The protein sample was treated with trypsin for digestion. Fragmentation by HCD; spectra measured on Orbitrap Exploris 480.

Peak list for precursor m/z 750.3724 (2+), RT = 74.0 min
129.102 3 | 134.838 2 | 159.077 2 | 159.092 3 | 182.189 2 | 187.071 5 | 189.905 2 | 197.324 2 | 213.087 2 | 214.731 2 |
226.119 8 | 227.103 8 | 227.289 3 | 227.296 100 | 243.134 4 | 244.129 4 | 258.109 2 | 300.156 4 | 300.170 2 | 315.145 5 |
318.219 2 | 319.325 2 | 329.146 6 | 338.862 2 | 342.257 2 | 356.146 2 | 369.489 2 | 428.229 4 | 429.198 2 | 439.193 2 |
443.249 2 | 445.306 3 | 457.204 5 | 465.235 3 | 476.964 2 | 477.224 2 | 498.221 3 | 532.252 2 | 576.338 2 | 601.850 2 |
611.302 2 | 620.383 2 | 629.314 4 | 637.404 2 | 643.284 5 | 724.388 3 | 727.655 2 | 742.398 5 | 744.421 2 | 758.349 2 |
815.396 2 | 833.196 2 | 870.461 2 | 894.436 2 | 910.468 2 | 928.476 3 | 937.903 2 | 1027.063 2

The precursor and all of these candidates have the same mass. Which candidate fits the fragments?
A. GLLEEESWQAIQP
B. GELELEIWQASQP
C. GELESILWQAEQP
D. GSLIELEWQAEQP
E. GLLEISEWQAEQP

Answer: C (GELESILWQAEQP). How many b and y ions match? 3 for A, 4 for B, 8 for C, 4 for D and 4 for E.

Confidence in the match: 0.99
Ions assigned: 226.119 -> y2-H2O, 227.103 -> y2-NH3, 329.146 -> QAE internal, 742.398 -> b7, 457.204 -> QAEQ internal, 187.071 -> b2, 629.314 -> b6, 300.156 -> b3, 244.129 -> y2, 428.229 -> LWQ internal, 928.476 -> b8, 498.221 -> b5-H2O, 159.092 -> imm(W), 724.388 -> b7-H2O, 429.198 -> b4, 758.349 -> y6, 356.146 -> y3-NH3, 910.468 -> b8-H2O, 611.302 -> b6-H2O, 159.077 -> a2, 443.249 -> LESI internal